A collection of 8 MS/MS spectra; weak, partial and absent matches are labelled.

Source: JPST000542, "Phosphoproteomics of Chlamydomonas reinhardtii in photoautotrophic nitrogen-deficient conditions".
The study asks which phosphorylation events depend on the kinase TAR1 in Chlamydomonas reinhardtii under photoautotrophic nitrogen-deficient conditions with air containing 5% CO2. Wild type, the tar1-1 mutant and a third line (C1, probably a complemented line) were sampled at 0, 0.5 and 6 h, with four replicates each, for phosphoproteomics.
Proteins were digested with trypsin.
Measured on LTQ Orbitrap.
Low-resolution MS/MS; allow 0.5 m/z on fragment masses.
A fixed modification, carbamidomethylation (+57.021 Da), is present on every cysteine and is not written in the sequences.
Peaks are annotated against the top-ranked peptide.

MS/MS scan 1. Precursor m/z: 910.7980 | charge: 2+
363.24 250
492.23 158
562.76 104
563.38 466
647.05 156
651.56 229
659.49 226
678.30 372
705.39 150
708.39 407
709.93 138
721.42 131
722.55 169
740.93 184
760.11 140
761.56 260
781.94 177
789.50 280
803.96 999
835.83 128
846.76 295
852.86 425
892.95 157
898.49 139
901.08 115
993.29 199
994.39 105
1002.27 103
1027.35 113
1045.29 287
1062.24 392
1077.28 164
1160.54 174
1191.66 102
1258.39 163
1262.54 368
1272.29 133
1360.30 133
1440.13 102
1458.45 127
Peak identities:
mz,ion
363.24,y3 +TSR
492.23,y4 +E
563.38,y5 +A
678.30,y6 +D
1160.54,y10
1258.39,b11
1458.45,b13 +AE
1191.66,y11-H3PO4
708.39,y13-H2O(2+)
1045.29,b10-H3PO4
Peptide matches: {"S[Phospho]GYGSES[Phospho]EGEDAETSR": 0.35, "SGYGS[Phospho]ES[Phospho]EGEDAETSR": 0.30, "SGY[Phospho]GSES[Phospho]EGEDAETSR": 0.15, "another sequence or form": 0.20}
The fragments leave the site open.
Precursor neutral mass: 1819.581 Da

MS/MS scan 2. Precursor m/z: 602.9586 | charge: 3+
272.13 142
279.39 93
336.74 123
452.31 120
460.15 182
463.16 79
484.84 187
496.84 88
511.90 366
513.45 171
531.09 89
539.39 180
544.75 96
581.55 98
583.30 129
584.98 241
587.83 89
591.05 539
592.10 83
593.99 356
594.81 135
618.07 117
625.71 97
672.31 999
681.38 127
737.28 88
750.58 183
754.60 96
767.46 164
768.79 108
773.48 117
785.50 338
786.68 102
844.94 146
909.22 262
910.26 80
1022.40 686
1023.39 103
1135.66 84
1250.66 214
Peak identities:
mz,ion
272.13,y2 +PR
460.15,y4 +ST
279.39,y5(2+) +P
672.31,y6 +D
336.74,y6(2+)
785.50,y7 +I
909.22,b10
1022.40,b11 +L
511.90,b11(2+)
1135.66,b12 +I
1250.66,b13 +D
768.79,b16(2+) +PST
767.46,y7-H2O
463.16,b11-H3PO4(2+)
625.71,b13(2+) or b14-H3PO4(2+)
786.68,y7 13C
910.26,b10 13C
1023.39,b11 13C
Peptide matches: {"S[Phospho]AGSGSTAPLLIDPSTPR": 0.35, "SAGS[Phospho]GSTAPLLIDPSTPR": 0.20, "SAGSGS[Phospho]TAPLLIDPSTPR": 0.20, "SAGSGST[Phospho]APLLIDPSTPR": 0.10}
The fragments leave the site open.
Precursor neutral mass: 1805.854 Da

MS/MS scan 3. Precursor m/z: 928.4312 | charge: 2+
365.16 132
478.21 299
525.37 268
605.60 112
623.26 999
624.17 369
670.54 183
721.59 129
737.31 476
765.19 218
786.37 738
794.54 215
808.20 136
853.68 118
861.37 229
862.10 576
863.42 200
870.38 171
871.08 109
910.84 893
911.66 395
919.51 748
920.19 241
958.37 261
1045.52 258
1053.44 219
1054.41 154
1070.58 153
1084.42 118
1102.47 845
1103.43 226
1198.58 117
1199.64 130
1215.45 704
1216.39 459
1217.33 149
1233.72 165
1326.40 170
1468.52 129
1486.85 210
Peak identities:
mz,ion
623.26,y5
786.37,y6 +Y
958.37,y8 +GD
1045.52,y9 +S
1102.47,y10 +G
1215.45,y11 +L
808.20,y15(2+)
1070.58,b11
1233.72,b12 +Y
525.37,y5-H3PO4
1084.42,y10-H2O
1198.58,y11-NH3
794.54,b8-NH3
1486.85,b15-H3PO4
919.51,parent-H2O(2+)
624.17,y5 13C
1103.43,y10 13C
1216.39,y11 13C
Peptide matches: {"QLGTLQLGSGDYPSS[Phospho]PR": 0.80, "QLGTLQLGSGDYPS[Phospho]SPR": 0.15}
The fragments leave the site open.
Precursor neutral mass: 1854.848 Da

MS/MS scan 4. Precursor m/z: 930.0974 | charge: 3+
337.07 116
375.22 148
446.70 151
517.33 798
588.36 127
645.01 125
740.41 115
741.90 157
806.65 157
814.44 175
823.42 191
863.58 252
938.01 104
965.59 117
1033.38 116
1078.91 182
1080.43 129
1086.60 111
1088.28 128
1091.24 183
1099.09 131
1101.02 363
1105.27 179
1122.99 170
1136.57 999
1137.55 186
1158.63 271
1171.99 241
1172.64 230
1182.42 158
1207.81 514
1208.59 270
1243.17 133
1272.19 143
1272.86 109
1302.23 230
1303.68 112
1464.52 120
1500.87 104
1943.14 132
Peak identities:
mz,ion
375.22,y3 +EAR
517.33,y5 +AA
588.36,y6 +A
1158.63,y12
741.90,y16(2+)
806.65,y17(2+) +E
1101.02,b22(2+)
1136.57,b23(2+) +A
1171.99,b24(2+) +A
1207.81,b25(2+) +A
1272.19,b26(2+) +E
1302.23,y27-H2O(2+)
823.42,b17-H3PO4(2+)
863.58,b17-H2O(2+)
938.01,b20-H3PO4(2+)
1122.99,b24-H3PO4(2+)
Peptide matches: {"S[Phospho]LTTSGS[Phospho]AALQEPGAVLSAAEVAAAEAR": 0.20, "S[Phospho]LTTS[Phospho]GSAALQEPGAVLSAAEVAAAEAR": 0.15, "SLTTS[Phospho]GS[Phospho]AALQEPGAVLSAAEVAAAEAR": 0.10, "S[Phospho]LTT[Phospho]SGSAALQEPGAVLSAAEVAAAEAR": 0.10, "another sequence or form": 0.45}
The fragments leave the site open.
Precursor neutral mass: 2787.270 Da

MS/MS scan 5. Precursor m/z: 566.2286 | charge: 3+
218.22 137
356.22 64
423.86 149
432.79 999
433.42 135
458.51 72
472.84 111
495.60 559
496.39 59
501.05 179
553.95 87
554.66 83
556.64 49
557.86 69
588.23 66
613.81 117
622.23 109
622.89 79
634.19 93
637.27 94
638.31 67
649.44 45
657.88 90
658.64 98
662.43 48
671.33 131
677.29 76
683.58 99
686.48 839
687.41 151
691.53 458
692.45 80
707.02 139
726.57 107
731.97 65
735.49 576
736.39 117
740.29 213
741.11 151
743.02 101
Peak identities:
mz,ion
218.22,y2 +AK
671.33,y11(2+)
707.02,y12(2+) +A
735.49,y13(2+) +G
356.22,b5
423.86,b9(2+)
740.29,b14(2+)
622.23,y11-H3PO4(2+)
657.88,y12-H3PO4(2+)
686.48,y13-H3PO4(2+)
743.02,y14-H3PO4(2+)
691.53,b14-H3PO4(2+)
Peptide matches: {"GGLGASVHS[Phospho]AT[Phospho]EHDAK": 0.35, "GGLGAS[Phospho]VHSAT[Phospho]EHDAK": 0.30, "GGLGAS[Phospho]VHS[Phospho]ATEHDAK": 0.30}
The fragments leave the site open.
Precursor neutral mass: 1695.664 Da

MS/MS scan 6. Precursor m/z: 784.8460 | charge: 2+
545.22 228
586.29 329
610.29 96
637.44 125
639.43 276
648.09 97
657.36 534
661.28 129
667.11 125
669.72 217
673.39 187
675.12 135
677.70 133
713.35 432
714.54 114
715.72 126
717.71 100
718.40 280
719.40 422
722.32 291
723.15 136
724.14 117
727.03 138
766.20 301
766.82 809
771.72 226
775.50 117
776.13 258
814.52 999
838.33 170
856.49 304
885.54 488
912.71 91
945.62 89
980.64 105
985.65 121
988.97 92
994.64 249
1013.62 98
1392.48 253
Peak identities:
mz,ion
545.22,y6
713.35,y8 +PA
814.52,y9 +T
885.54,y10 +A
856.49,b9
1392.48,b15
586.29,b7-H3PO4
657.36,b8-H3PO4
838.33,b9-H2O
776.13,parent-H2O(2+)
714.54,y8 13C
Peptide matches: {"STATS[Phospho]GVATPAPEAASA": 0.30, "S[Phospho]TATSGVATPAPEAASA": 0.25, "STAT[Phospho]SGVATPAPEAASA": 0.20, "ST[Phospho]ATSGVATPAPEAASA": 0.15}
The fragments leave the site open.
Precursor neutral mass: 1567.677 Da

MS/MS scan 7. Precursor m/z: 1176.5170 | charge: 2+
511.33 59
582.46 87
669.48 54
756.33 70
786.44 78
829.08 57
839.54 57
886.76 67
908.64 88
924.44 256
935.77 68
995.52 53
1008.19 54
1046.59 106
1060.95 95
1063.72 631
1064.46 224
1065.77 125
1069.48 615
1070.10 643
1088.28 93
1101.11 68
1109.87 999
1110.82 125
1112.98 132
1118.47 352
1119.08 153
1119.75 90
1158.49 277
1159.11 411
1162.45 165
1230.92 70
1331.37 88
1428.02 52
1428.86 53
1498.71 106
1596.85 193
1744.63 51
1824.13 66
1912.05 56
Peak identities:
mz,ion
511.33,y5
582.46,y6 +A
669.48,y7 +S
756.33,y8 +S
924.44,y10 +PA
935.77,y18(2+)
839.54,b7
1596.85,b14
786.44,y16-H3PO4(2+)
886.76,y18-H3PO4(2+)
908.64,b8-H3PO4
1162.45,b10-H3PO4
1498.71,b14-H3PO4
1912.05,b19-H3PO4
Peptide matches: {"[Gln->pyro-Glu]-QELESLRS[Phospho]SS[Phospho]PAPASSAPAPAR": 0.40, "[Gln->pyro-Glu]-QELESLRSS[Phospho]S[Phospho]PAPASSAPAPAR": 0.35, "[Gln->pyro-Glu]-QELESLRS[Phospho]S[Phospho]SPAPASSAPAPAR": 0.15, "[Gln->pyro-Glu]-QELES[Phospho]LRSSS[Phospho]PAPASSAPAPAR": 0.05}
The fragments leave the site open.
Precursor neutral mass: 2351.019 Da

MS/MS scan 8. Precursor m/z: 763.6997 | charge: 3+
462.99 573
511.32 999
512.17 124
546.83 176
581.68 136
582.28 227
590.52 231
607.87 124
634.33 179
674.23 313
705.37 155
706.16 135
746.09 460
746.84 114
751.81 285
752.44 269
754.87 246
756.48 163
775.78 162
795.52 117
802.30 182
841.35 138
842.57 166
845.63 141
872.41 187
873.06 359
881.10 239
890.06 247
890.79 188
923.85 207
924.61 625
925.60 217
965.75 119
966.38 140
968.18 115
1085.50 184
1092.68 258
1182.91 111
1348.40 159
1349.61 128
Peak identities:
mz,ion
511.32,y5
582.28,y6 +A
756.48,y8 +SS
924.61,y10 +PA
462.99,y10(2+)
1092.68,y12 +PA
546.83,y12(2+)
674.23,y14(2+) +SS[Phospho]
795.52,y16(2+) +RS
890.06,b17(2+)
634.33,b12-H3PO4(2+)
845.63,b16-H2O(2+)
881.10,b17-H2O(2+)
512.17,y5 13C
925.60,y10 13C
Peptide matches: {"QELESLRSSS[Phospho]PAPASSAPAPAR": 0.55, "QELESLRS[Phospho]SSPAPASSAPAPAR": 0.15, "QELESLRSS[Phospho]SPAPASSAPAPAR": 0.10, "QELES[Phospho]LRSSSPAPASSAPAPAR": 0.10}
The fragments leave the site open.
Precursor neutral mass: 2288.077 Da